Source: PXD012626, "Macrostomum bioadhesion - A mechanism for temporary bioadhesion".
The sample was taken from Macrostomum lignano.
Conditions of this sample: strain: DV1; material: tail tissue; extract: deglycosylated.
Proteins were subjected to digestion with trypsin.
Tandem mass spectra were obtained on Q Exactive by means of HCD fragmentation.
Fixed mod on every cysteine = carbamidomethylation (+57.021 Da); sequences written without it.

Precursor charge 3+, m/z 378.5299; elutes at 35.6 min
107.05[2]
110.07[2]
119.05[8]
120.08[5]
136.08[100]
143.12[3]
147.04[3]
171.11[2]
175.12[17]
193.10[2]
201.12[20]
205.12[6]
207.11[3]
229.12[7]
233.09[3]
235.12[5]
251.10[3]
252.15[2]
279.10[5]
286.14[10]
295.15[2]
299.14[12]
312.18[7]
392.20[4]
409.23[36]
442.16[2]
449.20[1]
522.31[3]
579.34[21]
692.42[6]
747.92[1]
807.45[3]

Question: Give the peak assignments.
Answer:
  175.12 y1+ +R
  312.18 y2+ +H
  409.23 y3+ +P
  205.12 y3++
  522.31 y4+ +L
  579.34 y5+ +G
  692.42 y6+ +L
  807.45 y7+ +D
  442.16 b3+ +YYD
  295.15 y2-NH3+
  392.20 y3-NH3+
  299.14 a2+
  143.12 int LG-CO
  171.11 int LG
  201.12 int DL-CO
  229.12 int DL
  235.12 int PH
  251.10 int YD-CO
  279.10 int YD
  286.14 int DLG
  449.20 int YDLG
  110.07 H immonium
  136.08 Y immonium

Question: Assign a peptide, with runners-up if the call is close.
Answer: YYDLGLPHR
Posterior probability: 99%

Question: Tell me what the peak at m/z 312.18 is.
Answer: The annotation at m/z 312.18 is y2+, which stands for the last 2 residues (HR), charge 1+.

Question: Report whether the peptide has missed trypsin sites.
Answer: None.

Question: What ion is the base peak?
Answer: m/z 136.08 corresponds to Y immonium, i.e. the immonium ion of tyrosine.